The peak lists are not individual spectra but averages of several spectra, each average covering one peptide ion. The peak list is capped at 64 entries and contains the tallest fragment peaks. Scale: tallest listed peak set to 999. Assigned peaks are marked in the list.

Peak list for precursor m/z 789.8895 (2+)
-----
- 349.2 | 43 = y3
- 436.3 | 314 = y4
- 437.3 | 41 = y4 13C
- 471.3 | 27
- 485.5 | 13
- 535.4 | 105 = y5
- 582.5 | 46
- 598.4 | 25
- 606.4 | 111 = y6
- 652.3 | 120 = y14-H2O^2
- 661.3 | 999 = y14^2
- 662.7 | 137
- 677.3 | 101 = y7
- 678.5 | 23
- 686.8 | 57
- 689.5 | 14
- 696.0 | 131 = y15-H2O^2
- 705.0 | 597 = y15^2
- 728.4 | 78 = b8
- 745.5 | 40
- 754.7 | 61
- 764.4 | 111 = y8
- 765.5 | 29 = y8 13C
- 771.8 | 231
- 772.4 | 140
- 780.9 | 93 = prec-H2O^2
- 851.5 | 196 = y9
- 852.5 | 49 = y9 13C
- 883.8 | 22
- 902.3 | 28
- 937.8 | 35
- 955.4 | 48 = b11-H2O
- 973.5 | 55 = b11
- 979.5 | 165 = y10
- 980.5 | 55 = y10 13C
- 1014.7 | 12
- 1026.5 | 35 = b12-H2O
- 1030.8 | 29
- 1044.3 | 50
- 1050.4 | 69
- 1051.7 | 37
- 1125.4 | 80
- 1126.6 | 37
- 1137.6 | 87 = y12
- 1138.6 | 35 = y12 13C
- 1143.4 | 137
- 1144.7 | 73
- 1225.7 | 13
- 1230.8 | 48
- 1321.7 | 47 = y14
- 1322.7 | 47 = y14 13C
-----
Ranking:
#1 GISPSSAQSSAAVSSSR [high, 99%]
Molecular formula: C62H107N21O27; Calculated mass: 1577.7645 Da; Share of listed intensity explained: 71%; From protein: INO80 complex subunit 3 (iec3, O94704); Location: 133-149; Protein's organism: Schizosaccharomyces pombe; Residues whose order the peaks leave open: G1-I2, P4-S5, S6-A7, S15-R17

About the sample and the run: Derived from Schizosaccharomyces pombe. The data were collected using CID fragmentation. Expect fragment mass errors of up to 0.5 m/z.